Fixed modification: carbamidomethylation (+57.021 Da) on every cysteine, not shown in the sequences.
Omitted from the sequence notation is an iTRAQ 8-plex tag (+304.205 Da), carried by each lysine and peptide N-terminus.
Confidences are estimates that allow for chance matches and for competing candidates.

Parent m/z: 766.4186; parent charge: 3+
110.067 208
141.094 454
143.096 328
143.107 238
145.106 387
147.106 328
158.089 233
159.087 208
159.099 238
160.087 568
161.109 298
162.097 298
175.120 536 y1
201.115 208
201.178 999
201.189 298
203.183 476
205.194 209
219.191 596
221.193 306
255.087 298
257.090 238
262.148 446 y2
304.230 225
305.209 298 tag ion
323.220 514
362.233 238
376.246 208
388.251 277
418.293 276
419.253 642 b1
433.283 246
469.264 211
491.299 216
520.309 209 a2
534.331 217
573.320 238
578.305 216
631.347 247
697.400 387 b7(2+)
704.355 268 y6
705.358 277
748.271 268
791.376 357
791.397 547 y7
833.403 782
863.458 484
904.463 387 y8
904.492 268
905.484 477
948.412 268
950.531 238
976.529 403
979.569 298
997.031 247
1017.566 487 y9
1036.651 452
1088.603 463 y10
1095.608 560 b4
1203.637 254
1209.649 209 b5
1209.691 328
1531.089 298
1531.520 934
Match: NEKDNALLSAIEESR
Certainty: high
PTMs: only the fixed ones | Calculated mass: 2296.2484 Da | Precursor error: -6.3 ppm | Share of listed intensity explained: 24% | Cleavages seen: 9 of 14 | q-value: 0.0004 | Protein: Nuclear pore complex protein Nup93 (Nup93, Q8BJ71) | Species: Mus musculus

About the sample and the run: The sample under study is from Mus musculus. Experimental condition: material: cultured fibroblast cells; time: 24 h treatment; medium: DMEM with 10% fetal bovine serum; mixed in run: normal NIH-3T3 and Ras-transformed NIH-3T3 cells treated with vehicle (DMSO), geldanamycin, PU-H71 or pochoxime A. The proteins underwent trypsin digestion. The experiment used TripleTOF 5600 as its mass spectrometer.